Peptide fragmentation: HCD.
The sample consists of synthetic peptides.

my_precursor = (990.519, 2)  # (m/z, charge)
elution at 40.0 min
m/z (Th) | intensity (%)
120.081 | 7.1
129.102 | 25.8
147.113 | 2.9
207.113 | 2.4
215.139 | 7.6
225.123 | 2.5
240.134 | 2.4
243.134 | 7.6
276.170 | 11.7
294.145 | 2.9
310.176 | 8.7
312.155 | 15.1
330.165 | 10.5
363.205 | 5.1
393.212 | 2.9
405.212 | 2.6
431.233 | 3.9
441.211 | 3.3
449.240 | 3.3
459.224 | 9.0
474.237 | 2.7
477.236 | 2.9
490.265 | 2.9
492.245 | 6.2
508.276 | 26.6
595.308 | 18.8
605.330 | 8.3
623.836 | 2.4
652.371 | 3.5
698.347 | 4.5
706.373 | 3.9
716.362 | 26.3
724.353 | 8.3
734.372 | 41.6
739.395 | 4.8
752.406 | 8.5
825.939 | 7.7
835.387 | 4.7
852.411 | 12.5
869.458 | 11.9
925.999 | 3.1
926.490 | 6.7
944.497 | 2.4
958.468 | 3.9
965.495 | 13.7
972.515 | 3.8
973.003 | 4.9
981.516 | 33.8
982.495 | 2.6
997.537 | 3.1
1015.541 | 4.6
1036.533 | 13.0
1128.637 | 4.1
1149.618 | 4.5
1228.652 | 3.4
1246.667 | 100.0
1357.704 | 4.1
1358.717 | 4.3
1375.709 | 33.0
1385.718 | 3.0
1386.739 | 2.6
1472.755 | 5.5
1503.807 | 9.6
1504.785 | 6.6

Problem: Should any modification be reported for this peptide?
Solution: Nope.

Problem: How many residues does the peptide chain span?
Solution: The peptide is 17 residues long.

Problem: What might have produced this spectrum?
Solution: ELSFKEPLALQESPTYK
Estimated confidence: 99%
Alternatives: none

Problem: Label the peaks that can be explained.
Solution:
120.081: immonium F
129.102: y1-18
147.113: y1
215.139: a2
225.123: b2-18
243.134: b2
276.170: internal FK
310.176: y2
312.155: b3-18
330.165: b3
363.205: internal SFK
393.212: y3-18
405.212: internal FKE
449.240: a4
459.224: b4-18
477.236: b4
490.265: y4-18
492.245: internal SFKE
508.276: y4
595.308: y5
605.330: b5
623.836: y11(2+)
706.373: a6
716.362: b6-18
724.353: y6
734.372: b6
752.406: y13(2+)
825.939: y14(2+)
835.387: y7-17
852.411: y7
869.458: y15(2+)
925.999: y16(2+)
926.490: b8-18
965.495: y8
981.516: p-18(2+)
997.537: b9-18
1015.541: b9
1036.533: y9
1128.637: b10
1149.618: y10
1228.652: y11-18
1246.667: y11
1357.704: y12-18
1358.717: y12-18+i
1375.709: y12
1385.718: b12
1472.755: b13
1503.807: y13

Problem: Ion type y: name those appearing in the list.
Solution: y1, y2, y4, y5, y6, y7, y8, y9, y10, y11, y12, y13, y14, y15 and y16.

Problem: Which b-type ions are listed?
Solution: b2, b3, b4, b5, b6, b9, b10, b12 and b13.

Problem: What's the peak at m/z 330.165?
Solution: That's b3 at m/z 330.165, in other words the first 3 residues (ELS), charge 1+.